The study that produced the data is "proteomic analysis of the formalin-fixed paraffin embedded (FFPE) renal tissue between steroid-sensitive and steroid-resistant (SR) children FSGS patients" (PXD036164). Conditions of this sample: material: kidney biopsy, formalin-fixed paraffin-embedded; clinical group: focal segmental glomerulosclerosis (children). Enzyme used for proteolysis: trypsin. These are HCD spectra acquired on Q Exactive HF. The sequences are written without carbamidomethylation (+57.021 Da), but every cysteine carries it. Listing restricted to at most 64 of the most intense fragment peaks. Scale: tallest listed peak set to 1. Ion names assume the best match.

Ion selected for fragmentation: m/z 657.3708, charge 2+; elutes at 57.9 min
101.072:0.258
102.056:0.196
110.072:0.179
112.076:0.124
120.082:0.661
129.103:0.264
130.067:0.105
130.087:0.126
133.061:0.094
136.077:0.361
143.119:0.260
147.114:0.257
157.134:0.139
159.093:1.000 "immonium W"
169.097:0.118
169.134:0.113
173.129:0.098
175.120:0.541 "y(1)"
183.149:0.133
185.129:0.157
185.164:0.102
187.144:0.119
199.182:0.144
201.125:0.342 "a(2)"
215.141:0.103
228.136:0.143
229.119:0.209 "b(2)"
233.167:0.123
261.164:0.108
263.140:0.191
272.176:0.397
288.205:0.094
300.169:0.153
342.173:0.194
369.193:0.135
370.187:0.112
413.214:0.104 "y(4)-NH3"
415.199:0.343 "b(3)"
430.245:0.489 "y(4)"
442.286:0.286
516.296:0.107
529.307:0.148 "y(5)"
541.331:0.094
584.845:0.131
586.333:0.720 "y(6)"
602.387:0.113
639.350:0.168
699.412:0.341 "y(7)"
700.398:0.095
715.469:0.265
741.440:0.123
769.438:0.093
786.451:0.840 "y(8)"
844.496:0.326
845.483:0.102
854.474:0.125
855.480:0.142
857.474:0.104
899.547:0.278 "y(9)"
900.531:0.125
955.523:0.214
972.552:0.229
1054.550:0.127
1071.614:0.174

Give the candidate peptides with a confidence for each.
DIWLSLGVPASR (prob. 0.99)

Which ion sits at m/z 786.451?
The ion y(8) gives the peak at m/z 786.451; it corresponds to the last 8 residues (SLGVPASR), charge 1+.

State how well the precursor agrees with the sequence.
By calculation the m/z is 657.3642, which means an error of +10.0 ppm.